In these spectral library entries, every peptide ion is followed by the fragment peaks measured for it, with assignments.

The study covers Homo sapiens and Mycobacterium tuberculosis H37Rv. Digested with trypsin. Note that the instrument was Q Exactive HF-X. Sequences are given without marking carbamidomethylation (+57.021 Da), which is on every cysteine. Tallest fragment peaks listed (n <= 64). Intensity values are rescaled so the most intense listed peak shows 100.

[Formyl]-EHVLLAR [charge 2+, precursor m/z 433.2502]
- 842.5110  10
- 729.3780  4
- 719.3950  25
- 654.3930  3
- 618.3460  43
- 571.3940  31 y5
- 557.3680  4
- 519.2780  36
- 472.3240  37 y4
- 424.2420  14 precursor-H2O++
- 415.0360  4
- 411.7240  6
- 396.7180  6
- 394.1730  10 b3
- 392.7610  4
- 373.1720  6
- 363.0230  6
- 361.0260  5
- 359.7220  17
- 359.2400  10 y3
- 354.7300  4 y6++
- 330.1820  4
- 329.2180  6
- 326.6710  6
- 295.1040  43 b2
- 277.0930  13 b2-H2O
- 267.1090  9 a2
- 262.1400  22
- 259.1070  7
- 258.1450  4
- 249.1230  14
- 249.0990  7
- 246.1560  4 y2
- 244.1290  5
- 239.1140  5
- 233.1650  4
- 231.1130  25
- 229.1300  5 y2-NH3
- 221.1290  37
- 210.9500  6
- 208.9540  6
- 201.1230  4
- 187.1080  8
- 185.1280  4
- 183.1130  4
- 176.1070  29
- 175.1190  25 y1
- 173.1280  11
- 171.1130  4
- 159.0920  4
- 158.0930  5 y1-NH3
- 157.0610  6
- 156.0770  12
- 147.1130  11
- 147.0760  5
- 143.1180  7
- 136.0760  11
- 130.0860  7
- 129.1020  16
- 129.0660  7
- 120.0810  100
- 112.0870  6 imm(R-NH3)
- 110.0720  41 imm(H)
- 102.0550  6 imm(E)
Match confidence: very likely